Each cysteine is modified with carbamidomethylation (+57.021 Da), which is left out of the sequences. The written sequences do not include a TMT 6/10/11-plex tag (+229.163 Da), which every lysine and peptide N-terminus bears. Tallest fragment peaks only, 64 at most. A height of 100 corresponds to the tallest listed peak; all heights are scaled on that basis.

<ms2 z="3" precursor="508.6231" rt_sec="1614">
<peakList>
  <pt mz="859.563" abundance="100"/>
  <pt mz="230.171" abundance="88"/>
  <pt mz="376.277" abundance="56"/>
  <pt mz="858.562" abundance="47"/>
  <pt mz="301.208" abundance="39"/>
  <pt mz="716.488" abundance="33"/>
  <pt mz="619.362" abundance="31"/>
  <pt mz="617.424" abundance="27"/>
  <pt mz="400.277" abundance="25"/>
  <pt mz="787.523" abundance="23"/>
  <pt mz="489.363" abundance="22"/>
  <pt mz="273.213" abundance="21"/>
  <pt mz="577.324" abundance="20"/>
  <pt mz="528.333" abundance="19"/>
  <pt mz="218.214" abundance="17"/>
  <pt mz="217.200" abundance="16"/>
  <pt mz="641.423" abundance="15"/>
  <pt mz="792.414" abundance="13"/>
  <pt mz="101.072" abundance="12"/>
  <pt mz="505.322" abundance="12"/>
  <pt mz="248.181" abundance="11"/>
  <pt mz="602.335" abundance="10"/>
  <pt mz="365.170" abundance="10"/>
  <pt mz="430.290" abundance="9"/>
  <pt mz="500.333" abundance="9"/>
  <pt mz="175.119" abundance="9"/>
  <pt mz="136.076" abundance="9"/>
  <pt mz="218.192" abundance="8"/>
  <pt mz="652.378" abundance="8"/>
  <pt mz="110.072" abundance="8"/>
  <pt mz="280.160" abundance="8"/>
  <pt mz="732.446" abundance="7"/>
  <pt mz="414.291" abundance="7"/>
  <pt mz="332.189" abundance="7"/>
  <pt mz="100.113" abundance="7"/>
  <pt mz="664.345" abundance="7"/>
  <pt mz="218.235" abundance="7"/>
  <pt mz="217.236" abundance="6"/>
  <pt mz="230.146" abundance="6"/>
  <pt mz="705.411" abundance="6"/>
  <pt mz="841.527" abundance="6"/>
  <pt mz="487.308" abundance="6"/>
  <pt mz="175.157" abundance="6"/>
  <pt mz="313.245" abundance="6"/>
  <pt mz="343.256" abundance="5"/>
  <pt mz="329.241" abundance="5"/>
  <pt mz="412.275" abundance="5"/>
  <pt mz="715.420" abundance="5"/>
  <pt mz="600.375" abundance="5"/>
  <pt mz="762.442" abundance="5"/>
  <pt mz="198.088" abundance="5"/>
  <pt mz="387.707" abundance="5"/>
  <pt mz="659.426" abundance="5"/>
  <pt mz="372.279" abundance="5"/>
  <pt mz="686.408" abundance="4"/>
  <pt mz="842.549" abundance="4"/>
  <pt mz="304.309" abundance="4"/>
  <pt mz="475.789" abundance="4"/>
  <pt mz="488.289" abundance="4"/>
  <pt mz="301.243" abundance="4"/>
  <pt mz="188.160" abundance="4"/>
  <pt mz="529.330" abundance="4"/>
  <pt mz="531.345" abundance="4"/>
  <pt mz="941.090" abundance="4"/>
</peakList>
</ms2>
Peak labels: 230.171 (cleaved tag); 376.277 (y1); 619.362 (y3); 577.324 (b3); 792.414 (b5); 101.072 (Q immonium); 505.322 (y2); 602.335 (y3-17); 430.290 (b2); 732.446 (y4); 664.345 (b4); 487.308 (y2-18); 343.256 (b1); 412.275 (b2-18); 715.420 (y4-17); 488.289 (y2-17)
ID: LSM(ox)SQLNEK
Chance of being right: 0.99
Next best: none
PTMs: oxidation on M3
Molecular formula: C59[13C]8H116N14[15N]2O21S
Intensity explained: 32%
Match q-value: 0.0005
Organism: Rattus norvegicus
Neutral mass: 1522.847 Da
Order not shown by the fragments: none

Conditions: The sample comes from Rattus norvegicus. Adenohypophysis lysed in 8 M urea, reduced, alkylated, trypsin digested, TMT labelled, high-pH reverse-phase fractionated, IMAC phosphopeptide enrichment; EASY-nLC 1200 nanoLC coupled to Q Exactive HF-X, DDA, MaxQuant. Conditions of this sample: material: adenohypophysis; multiplexed conditions: negative control and GnRH (gonadorelin) treated. The protease here was trypsin. The data were collected using HCD fragmentation.